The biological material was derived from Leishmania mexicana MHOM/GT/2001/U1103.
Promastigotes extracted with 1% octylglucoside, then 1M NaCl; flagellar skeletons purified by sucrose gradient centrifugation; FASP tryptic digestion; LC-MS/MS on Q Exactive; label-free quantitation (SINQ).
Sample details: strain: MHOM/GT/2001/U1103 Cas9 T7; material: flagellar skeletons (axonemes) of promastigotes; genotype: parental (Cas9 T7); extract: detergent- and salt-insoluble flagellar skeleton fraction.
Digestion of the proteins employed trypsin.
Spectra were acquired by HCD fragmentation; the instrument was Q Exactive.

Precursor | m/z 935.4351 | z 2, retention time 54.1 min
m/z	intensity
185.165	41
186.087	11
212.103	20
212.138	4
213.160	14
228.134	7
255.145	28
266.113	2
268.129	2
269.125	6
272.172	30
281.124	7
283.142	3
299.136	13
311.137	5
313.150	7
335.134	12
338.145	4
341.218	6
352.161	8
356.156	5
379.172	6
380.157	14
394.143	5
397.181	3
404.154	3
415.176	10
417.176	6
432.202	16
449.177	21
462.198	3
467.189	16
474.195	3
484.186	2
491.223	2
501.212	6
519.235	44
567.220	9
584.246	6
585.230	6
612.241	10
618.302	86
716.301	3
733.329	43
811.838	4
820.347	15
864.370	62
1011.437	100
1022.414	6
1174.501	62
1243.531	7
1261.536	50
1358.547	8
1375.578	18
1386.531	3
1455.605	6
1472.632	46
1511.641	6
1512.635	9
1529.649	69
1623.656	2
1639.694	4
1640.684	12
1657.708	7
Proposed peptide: LVQGPNSYFMDVSC[Carbamidomethyl]PR
Posterior probability: 0.99
PTMs: carbamidomethylation on C14 | Elemental formula: C81H124N22O25S2 | Precursor mass error: +0.4 ppm | Explained intensity: 84% | Bond coverage: 13 of 15 | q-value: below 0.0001 | Protein match: 40S ribosomal protein S27-1 (LMXM_36_3750, E9ATF7) | Residues: 25-40 | Precursor neutral mass: 1868.856 Da | Residues whose order the peaks leave open: L1-V2, P15-R16
Peak identities: 185.17 [a(2)+], 186.09 [int(QG)], 212.10 [int(PN)], 213.16 [b(2)+], 228.13 [int(VQ)], 255.15 [y(2)-NH3+], 269.13 [int(GPN)], 272.17 [y(2)+], 281.12 [int(PNS-H2O)], 283.14 [int(QGP)], 299.14 [int(PNS)], 311.14 [int(YF)], 341.22 [b(3)+], 356.16 [int(GPNS)], 394.14 [int(FMD)], 397.18 [int(QGPN)], 415.18 [y(3)-NH3+], 432.20 [y(3)+], 462.20 [int(PNSY)], 519.24 [y(4)+], 618.30 [y(5)+], 716.30 [y(6)-NH3+], 733.33 [y(6)+], 820.35 [y(14)-H2O++], 864.37 [y(7)+], 1011.44 [y(8)+], 1174.50 [y(9)+], 1243.53 [y(10)-H2O+], 1261.54 [y(10)+], 1358.55 [y(11)-NH3+], 1375.58 [y(11)+], 1455.61 [y(12)-NH3+], 1472.63 [y(12)+], 1511.64 [y(13)-H2O+], 1512.64 [y(13)-NH3+], 1529.65 [y(13)+], 1639.69 [y(14)-H2O+], 1640.68 [y(14)-NH3+], 1657.71 [y(14)+]